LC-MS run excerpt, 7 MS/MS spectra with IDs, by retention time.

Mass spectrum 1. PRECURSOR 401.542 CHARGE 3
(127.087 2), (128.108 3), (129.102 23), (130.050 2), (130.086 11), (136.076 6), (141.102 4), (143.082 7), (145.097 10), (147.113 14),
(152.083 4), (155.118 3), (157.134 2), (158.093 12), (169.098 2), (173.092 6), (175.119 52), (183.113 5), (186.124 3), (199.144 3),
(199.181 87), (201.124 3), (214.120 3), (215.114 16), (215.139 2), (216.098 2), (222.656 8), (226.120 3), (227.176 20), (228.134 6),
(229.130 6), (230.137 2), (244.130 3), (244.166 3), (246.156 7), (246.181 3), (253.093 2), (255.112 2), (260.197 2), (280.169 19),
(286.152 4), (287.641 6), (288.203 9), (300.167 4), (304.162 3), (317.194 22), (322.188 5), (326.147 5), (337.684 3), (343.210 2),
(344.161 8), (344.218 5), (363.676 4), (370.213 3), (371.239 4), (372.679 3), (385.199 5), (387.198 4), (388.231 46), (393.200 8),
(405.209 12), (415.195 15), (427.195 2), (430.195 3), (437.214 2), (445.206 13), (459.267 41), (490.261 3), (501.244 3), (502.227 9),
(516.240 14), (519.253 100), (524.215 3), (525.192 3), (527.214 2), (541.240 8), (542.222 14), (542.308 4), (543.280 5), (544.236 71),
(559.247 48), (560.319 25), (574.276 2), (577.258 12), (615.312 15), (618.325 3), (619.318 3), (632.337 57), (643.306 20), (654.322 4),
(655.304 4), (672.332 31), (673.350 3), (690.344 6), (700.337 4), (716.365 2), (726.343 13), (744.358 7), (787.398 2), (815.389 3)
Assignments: 544.236 -> b4; 175.119 -> y1; 388.231 -> y4; 459.267 -> y5; 560.319 -> y6; 317.194 -> y3; 643.306 -> b5; 415.195 -> b3; 615.312 -> a5; 516.240 -> a4; 726.343 -> b6-H2O; 158.093 -> y1-NH3; 246.156 -> y2; 744.358 -> b6; 229.130 -> y2-NH3; 300.167 -> y3-NH3; 363.676 -> b6-H2O++; 286.152 -> b2; 387.198 -> a3; 542.308 -> y6-H2O; 226.120 -> internal-TAA-H2O; 244.130 -> internal-TAA; 214.120 -> internal-AAA; 372.679 -> b6++; 815.389 -> b7; 230.137 -> y5++; 787.398 -> a7; 527.214 -> b4-NH3
Candidate peptides:
* REEEVTAAAAR - near certain
Elemental formula: C48H83N17O19
Calculated monoisotopic mass: 1201.6051 Da
Bonds covered: 9 of 10

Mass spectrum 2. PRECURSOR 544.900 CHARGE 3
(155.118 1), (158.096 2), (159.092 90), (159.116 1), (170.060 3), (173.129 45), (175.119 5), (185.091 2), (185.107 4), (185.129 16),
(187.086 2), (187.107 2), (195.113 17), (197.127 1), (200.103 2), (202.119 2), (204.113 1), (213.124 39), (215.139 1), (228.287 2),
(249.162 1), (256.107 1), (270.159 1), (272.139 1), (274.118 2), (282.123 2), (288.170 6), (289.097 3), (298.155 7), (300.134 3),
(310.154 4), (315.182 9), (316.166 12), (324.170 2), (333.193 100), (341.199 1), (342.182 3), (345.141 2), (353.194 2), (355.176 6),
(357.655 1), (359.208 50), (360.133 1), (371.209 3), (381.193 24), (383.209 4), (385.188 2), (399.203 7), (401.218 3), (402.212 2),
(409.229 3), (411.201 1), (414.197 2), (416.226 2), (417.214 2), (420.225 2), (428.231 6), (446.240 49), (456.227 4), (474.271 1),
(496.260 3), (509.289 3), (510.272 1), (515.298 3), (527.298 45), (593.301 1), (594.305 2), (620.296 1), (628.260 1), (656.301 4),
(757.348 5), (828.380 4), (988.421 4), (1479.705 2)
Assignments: 159.092 -> immonium W; 175.119 -> y1; 757.348 -> y6; 656.301 -> y5; 988.421 -> y8; 828.380 -> y7; 496.260 -> y4; 409.229 -> y3
Candidate peptides:
* WC[Carbamidomethyl]GAAVC[Carbamidomethyl]ATC[Carbamidomethyl]SPHR - near certain
Elemental formula: C66H101N23O20S3
Calculated monoisotopic mass: 1631.6755 Da
Bonds covered: 7 of 13

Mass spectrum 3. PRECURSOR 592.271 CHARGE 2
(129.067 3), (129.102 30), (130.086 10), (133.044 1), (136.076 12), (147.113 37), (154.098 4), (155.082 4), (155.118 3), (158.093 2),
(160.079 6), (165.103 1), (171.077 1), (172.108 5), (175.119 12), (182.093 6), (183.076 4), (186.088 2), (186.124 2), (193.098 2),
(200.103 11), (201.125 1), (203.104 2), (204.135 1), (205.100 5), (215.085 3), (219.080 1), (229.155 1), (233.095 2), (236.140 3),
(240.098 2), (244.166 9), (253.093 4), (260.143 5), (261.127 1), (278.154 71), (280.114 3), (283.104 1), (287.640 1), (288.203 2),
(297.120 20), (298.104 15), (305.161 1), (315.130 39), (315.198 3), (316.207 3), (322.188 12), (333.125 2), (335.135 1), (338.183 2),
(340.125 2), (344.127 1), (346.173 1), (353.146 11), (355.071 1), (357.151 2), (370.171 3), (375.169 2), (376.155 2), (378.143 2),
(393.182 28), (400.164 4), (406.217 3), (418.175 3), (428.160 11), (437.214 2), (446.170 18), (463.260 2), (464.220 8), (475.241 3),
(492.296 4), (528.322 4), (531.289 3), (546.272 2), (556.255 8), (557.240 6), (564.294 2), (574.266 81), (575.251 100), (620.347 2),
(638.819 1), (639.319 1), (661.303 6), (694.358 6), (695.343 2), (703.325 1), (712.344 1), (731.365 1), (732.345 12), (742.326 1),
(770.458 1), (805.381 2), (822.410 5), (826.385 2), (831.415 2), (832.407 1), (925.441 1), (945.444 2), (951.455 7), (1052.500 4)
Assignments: 136.076 -> immonium Y; 175.119 -> y1; 951.455 -> y7; 694.358 -> y5; 822.410 -> y6; 205.100 -> a2; 1052.500 -> y8; 531.289 -> y4; 215.085 -> b2-H2O; 158.093 -> y1-NH3; 288.203 -> y2; 233.095 -> b2; 805.381 -> y6-NH3; 344.127 -> b3-H2O
Candidate peptides:
* MTEQYNELR - very likely
Elemental formula: C49H78N14O18S
Calculated monoisotopic mass: 1182.5339 Da
Bonds covered: 7 of 8

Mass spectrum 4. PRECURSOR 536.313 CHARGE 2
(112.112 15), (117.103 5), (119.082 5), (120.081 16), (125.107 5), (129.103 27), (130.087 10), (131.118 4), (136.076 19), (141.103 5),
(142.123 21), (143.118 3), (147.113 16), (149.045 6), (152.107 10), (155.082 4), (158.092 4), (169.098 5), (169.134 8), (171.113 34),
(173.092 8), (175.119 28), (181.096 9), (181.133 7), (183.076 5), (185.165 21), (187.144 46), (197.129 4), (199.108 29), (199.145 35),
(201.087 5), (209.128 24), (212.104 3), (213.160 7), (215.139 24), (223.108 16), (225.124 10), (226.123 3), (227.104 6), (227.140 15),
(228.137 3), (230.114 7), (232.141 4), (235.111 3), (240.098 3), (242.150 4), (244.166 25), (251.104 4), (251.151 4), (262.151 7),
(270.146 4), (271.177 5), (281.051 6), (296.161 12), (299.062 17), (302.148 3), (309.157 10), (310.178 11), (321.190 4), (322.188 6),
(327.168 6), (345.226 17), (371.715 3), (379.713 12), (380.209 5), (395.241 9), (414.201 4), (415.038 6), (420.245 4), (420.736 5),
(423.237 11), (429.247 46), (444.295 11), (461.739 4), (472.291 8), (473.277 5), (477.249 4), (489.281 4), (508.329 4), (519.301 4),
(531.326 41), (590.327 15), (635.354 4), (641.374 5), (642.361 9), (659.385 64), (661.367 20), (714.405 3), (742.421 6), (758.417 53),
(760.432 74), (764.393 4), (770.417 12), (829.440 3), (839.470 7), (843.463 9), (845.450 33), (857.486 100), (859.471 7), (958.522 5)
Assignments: 857.486 -> y8; 760.432 -> y7; 659.385 -> y6; 187.144 -> a2; 429.247 -> y8++; 531.326 -> y5; 175.119 -> y1; 215.139 -> b2; 345.226 -> y3; 444.295 -> y4; 309.157 -> internal-PTQ-H2O; 642.361 -> y6-NH3; 839.470 -> y8-H2O; 742.421 -> y7-H2O; 327.168 -> internal-PTQ; 420.736 -> y8-NH3++; 271.177 -> y2-NH3; 641.374 -> y6-H2O; 158.092 -> y1-NH3; 321.190 -> y6-H2O++; 414.201 -> internal-PTQS; 420.245 -> y8-H2O++; 197.129 -> b2-H2O; 371.715 -> y7-H2O++
Candidate peptides:
* LTPTQSVGLR - near certain
Elemental formula: C46H82N14O15
Calculated monoisotopic mass: 1070.6084 Da
Bonds covered: 7 of 9

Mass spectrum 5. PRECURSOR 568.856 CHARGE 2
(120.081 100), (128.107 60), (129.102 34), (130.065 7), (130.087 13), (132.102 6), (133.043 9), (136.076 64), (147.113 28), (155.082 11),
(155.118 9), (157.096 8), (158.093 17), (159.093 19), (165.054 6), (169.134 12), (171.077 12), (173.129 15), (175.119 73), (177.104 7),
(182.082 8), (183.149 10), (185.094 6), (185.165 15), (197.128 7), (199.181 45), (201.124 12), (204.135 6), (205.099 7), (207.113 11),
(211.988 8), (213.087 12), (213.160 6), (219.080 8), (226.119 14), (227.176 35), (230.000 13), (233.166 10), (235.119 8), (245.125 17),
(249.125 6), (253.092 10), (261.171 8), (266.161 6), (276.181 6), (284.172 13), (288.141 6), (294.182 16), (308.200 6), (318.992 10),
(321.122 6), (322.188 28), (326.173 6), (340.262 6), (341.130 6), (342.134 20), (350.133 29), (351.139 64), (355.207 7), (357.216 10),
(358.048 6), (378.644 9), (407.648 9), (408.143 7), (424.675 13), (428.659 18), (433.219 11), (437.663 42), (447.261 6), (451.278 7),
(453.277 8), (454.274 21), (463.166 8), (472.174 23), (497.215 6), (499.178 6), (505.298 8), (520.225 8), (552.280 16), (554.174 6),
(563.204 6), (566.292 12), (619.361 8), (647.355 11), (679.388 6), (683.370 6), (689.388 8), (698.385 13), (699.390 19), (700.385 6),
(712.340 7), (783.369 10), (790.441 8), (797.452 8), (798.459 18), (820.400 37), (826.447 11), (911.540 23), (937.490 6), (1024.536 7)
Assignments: 199.181 -> a2; 227.176 -> b2; 129.102 -> y1-H2O; 147.113 -> y1; 130.087 -> y1-NH3; 284.172 -> y2; 698.385 -> y6; 797.452 -> y7; 355.207 -> y3; 447.261 -> y8-NH3++; 340.262 -> b3; 266.161 -> y2-H2O
Candidate peptides:
* LLLVTEIAHK - very likely
Elemental formula: C53H93N13O14
Calculated monoisotopic mass: 1135.6965 Da
Bonds covered: 6 of 9

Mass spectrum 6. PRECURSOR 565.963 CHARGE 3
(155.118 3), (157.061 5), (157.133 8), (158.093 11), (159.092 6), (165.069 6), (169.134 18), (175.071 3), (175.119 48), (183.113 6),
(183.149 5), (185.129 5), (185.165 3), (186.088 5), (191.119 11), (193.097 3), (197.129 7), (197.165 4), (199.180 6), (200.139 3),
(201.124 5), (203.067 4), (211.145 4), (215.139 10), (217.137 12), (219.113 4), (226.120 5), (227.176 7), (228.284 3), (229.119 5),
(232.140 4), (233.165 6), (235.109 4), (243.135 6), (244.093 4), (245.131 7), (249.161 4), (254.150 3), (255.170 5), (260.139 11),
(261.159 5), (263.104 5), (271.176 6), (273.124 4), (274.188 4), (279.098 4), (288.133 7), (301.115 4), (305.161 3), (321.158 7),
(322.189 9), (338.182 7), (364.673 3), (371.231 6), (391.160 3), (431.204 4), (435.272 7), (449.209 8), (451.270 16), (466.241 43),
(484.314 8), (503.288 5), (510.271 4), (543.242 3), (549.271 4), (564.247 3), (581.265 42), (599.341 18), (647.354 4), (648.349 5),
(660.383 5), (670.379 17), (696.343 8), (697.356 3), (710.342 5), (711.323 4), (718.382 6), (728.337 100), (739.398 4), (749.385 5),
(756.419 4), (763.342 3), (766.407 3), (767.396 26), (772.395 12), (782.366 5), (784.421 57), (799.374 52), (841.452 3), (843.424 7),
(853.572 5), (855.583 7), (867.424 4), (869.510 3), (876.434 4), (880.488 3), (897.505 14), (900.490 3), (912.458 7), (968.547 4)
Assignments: 728.337 -> y5; 784.421 -> b7; 799.374 -> y6; 175.119 -> y1; 466.241 -> y3; 581.265 -> y4; 767.396 -> b7-NH3; 599.341 -> b5; 670.379 -> b6; 897.505 -> b8; 191.119 -> internal-AF-CO; 158.093 -> y1-NH3; 215.139 -> internal-LE-CO; 484.314 -> b4; 157.133 -> internal-LA-CO; 338.182 -> y2; 321.158 -> y2-NH3; 912.458 -> y7; 243.135 -> internal-LE; 371.231 -> b3; 201.124 -> internal-ID-CO; 229.119 -> internal-ID; 263.104 -> internal-FD; 185.129 -> internal-LA; 186.088 -> internal-AN; 301.115 -> internal-DAN; 244.093 -> internal-DQ; 968.547 -> b9; 549.271 -> y9++; 219.113 -> internal-AF; 235.109 -> internal-FD-CO; 364.673 -> y5++; 766.407 -> b7-H2O; 869.510 -> a8; 564.247 -> y4-NH3; 391.160 -> internal-FDQ
Candidate peptides:
* KLEIDANLAFDQYR - near certain
Elemental formula: C76H118N20O24
Calculated monoisotopic mass: 1694.8628 Da
Bonds covered: 11 of 13

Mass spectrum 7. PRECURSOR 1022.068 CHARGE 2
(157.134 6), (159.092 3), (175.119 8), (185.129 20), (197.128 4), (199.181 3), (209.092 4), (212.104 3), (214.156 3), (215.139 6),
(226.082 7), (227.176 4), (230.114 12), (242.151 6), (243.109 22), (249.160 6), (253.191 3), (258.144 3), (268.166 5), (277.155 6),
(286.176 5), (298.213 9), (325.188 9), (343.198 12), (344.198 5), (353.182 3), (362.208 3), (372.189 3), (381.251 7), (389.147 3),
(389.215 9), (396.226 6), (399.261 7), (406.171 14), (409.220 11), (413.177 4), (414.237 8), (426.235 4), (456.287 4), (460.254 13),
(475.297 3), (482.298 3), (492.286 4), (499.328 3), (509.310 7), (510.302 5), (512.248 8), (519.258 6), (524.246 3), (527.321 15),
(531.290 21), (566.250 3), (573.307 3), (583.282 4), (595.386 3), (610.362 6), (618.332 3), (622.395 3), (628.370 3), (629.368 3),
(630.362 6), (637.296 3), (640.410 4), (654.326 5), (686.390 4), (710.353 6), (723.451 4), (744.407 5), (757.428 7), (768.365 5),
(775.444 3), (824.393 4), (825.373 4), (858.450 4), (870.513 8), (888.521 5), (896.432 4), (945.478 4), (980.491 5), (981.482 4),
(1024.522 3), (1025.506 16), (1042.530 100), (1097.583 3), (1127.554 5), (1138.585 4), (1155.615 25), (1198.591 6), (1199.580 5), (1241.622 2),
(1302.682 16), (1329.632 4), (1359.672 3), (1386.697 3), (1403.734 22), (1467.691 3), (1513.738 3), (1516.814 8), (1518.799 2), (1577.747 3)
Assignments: 1042.530 -> y10; 1155.615 -> y11; 243.109 -> internal-NQ; 1403.734 -> y13; 531.290 -> y5; 185.129 -> b2; 1302.682 -> y12; 1025.506 -> y10-NH3; 527.321 -> b5; 460.254 -> y4; 230.114 -> internal-TQ; 343.198 -> internal-LTQ; 298.213 -> b3; 325.188 -> internal-LTQ-H2O; 389.215 -> y3; 512.248 -> internal-PSNNV; 1516.814 -> y14; 414.237 -> internal-ALTQ; 870.513 -> b8-H2O; 399.261 -> b4; 381.251 -> b4-H2O; 509.310 -> b5-H2O; 242.151 -> internal-QL; 157.134 -> a2; 215.139 -> internal-LT; 630.362 -> y6; 888.521 -> b8; 344.198 -> internal-LTF-H2O; 744.407 -> y7; 268.166 -> internal-ALT-H2O; 286.176 -> internal-ALT; 1138.585 -> y11-NH3; 413.177 -> internal-PSNN; 945.478 -> y9; 197.128 -> internal-LT-H2O; 640.410 -> b6; 583.282 -> internal-PSNNVA; 858.450 -> y8; 1024.522 -> y10-H2O; 499.328 -> a5; 258.144 -> y2-NH3; 214.156 -> internal-QL-CO; 212.104 -> internal-TQ-H2O; 372.189 -> y3-NH3; 1386.697 -> y13-NH3; 622.395 -> b6-H2O; 362.208 -> internal-LTF
Candidate peptides:
* IALTQLTFLPSNNVAANQK - near certain
Elemental formula: C91H151N25O28
Calculated monoisotopic mass: 2042.1160 Da
Bonds covered: 15 of 18

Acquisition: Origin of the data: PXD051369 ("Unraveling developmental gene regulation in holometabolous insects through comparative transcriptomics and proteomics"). Sample organism: Bombyx mori. Experimental condition: material: whole animal; time: egg, freshly laid (white); stage: egg. Proteins were digested with trypsin. Mass spectrometer Orbitrap Exploris 480, fragmentation HCD.